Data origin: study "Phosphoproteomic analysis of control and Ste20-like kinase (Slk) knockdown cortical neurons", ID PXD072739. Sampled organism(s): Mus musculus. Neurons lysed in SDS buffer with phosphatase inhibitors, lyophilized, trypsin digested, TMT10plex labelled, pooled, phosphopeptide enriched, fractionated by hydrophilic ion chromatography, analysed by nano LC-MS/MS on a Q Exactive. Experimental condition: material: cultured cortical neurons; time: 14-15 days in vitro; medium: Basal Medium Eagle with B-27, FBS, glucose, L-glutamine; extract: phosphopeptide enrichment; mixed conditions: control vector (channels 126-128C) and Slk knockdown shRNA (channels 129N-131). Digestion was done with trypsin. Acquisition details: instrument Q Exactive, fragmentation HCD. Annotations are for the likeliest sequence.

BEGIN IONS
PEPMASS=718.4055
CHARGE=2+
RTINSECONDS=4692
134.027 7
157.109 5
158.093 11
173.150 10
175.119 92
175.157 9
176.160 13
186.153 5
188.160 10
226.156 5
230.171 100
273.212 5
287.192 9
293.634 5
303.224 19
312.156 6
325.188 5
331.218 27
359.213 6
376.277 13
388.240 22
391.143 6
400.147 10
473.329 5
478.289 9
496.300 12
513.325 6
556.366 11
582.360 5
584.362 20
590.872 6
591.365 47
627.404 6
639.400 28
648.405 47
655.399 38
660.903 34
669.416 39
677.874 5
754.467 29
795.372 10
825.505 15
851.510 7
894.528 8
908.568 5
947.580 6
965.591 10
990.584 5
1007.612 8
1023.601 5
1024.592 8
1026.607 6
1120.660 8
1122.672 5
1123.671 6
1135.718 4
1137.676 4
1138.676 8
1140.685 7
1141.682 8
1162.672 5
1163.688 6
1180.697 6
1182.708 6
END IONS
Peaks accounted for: 175.119 (y1), 331.218 (b1), 388.240 (b2), 584.362 (b4), 655.399 (b5), 754.467 (b6), 825.505 (b7), 157.109 (y1-H2O), 158.093 (y1-NH3), 513.325 (y4-H3PO4), 894.528 (b8-H3PO4), 1007.612 (b9-H3PO4), 582.360 (b10-H3PO4^2+), 303.224 (a1), 556.366 (a4), 627.404 (a5), 669.416 (prec-H3PO4^2+), 325.188 (internal GPVA), 230.171 (tag ion)
Match: (+229.16)-TGPVAVAS(+79.97)LRR
Match probability: 99%
Elemental formula: C56[13C]4H108N18[15N]O19P
Theoretical neutral mass: 1434.7911 Da
Error: +3.7 ppm
Order not shown by the fragments: P3-V4, S8-R10